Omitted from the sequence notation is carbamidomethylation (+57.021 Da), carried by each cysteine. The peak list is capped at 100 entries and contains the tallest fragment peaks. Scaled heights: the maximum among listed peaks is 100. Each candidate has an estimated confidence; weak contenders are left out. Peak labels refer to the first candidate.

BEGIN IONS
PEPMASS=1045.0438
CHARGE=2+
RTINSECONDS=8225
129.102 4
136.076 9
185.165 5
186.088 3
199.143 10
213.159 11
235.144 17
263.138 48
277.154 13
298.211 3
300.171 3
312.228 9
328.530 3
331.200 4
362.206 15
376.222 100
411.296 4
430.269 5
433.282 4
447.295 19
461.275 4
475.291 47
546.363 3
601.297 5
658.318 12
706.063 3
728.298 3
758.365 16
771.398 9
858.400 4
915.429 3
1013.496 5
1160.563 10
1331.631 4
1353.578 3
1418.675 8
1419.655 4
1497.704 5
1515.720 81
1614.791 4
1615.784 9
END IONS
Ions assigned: 129.10 is y1-H2O | 136.08 is immonium Y | 185.17 is internal LV-CO | 186.09 is internal NA | 199.14 is internal VV | 213.16 is internal LV | 235.14 is a2 | 263.14 is b2 | 277.15 is internal YL | 312.23 is internal LVV | 376.22 is b3 | 447.30 is a4 | 475.29 is b4 | 601.30 is y5 | 658.32 is y6 | 758.37 is y15(2+) | 771.40 is y7 | 1013.50 is y10 | 1160.56 is y11 | 1331.63 is y13 | 1418.68 is y14 | 1497.70 is y15-H2O | 1515.72 is y15 | 1614.79 is y16
What it could be:
* VYLVVPSGNFGNALGGYYAK (prob. 0.99)
Mods: none
Chemical formula: C99H145N23O27
Theoretical neutral mass: 2088.0680 Da
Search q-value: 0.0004
Observed mass: 2088.073 Da
Order not fixed by the main ion series: V1-Y2, G8-N9, G11-A13, G16-K20

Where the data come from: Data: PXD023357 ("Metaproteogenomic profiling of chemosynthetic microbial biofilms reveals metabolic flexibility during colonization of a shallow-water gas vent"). Recorded for this sample: organism: microbial mat metagenome (Epsilon- and Gammaproteobacteria); material: filamentous microbial biofilm; setting: shallow-water marine gas vent, about 3 m depth; extract: total protein, Laemmli buffer and urea, in-gel trypsin digest; method: label-free nanoLC-MS/MS, C18, Q Exactive HF, data-dependent acquisition. The peptides result from digestion with trypsin.